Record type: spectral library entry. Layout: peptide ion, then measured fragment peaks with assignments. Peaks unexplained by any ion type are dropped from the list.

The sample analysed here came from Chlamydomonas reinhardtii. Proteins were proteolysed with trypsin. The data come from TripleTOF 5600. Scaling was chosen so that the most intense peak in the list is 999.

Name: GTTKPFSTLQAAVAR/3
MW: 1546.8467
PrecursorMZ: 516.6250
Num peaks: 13
159.074 180 b2
246.157 180 y2
308.178 90 y6++
328.195 90 y3-NH3
345.225 180 y3
416.267 909 y4
467.249 90 b9++
487.299 999 y5
598.321 180 y6-NH3
615.324 90 b6-NH3
615.357 909 y6
802.403 270 b8-H2O
820.424 360 b8
How sure: very high, 99%

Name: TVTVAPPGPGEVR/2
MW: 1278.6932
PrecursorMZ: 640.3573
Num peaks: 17
173.126 154 a2
201.122 257 b2
266.148 51 APP internal
274.184 51 y2
284.162 206 b3-H2O
302.171 103 b3
356.194 51 y7++
383.226 154 b4-H2O
401.238 51 b4
404.721 154 y8++
440.245 51 y9++
454.270 154 b5-H2O
472.271 51 b5
711.374 257 y7
808.441 999 y8
879.470 257 y9
1079.595 154 y11
How sure: very high, 99%